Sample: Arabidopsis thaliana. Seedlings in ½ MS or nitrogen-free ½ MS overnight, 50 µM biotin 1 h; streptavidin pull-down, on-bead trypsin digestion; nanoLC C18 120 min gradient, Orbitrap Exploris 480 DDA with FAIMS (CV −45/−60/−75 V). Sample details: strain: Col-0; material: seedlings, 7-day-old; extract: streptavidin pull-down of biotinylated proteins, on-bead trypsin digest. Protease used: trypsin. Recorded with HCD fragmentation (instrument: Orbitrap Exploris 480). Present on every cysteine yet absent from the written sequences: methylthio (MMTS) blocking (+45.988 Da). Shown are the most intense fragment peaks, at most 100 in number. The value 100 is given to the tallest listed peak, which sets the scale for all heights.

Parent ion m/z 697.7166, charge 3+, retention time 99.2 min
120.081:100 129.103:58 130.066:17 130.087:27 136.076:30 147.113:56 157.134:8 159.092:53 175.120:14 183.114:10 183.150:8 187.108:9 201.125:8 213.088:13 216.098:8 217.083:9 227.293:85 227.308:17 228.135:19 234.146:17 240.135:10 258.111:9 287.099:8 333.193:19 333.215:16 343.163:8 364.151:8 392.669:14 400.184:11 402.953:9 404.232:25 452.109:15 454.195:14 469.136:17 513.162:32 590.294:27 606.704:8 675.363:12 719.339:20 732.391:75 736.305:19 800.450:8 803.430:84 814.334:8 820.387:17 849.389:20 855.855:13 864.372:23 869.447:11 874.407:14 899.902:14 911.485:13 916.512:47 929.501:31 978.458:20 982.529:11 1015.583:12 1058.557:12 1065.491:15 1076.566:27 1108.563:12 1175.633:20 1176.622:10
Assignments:
  120.081 immonium F
  129.103 y1-H2O
  130.087 y1-NH3
  147.113 y1
  183.114 int LS-H2O
  187.108 int SV
  201.125 int LS
  217.083 int SE
  228.135 int NL
  234.146 y2
  240.135 b2-H2O
  287.099 int GDN
  333.215 y3
  343.163 int DNL
  364.151 int SEF
  400.184 int GDNL
  675.363 y6
  732.391 y7
  800.450 b8
  803.430 y8
  911.485 b9-H2O
  916.512 y9
  929.501 b9
  1015.583 y10
  1058.557 b10-H2O
  1076.566 b10
  1175.633 b11
Best hit: EKGVLSVSEFVLAGDNLVSK (0.99)
PTMs: none
Elemental formula: C93H155N23O31
Error: +1.0 ppm
Matched intensity: 52%
Bonds covered: 10 of 19
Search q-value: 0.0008
Precursor neutral mass: 2090.128 Da
Residues the ladder does not order: E1-S8, D15-L17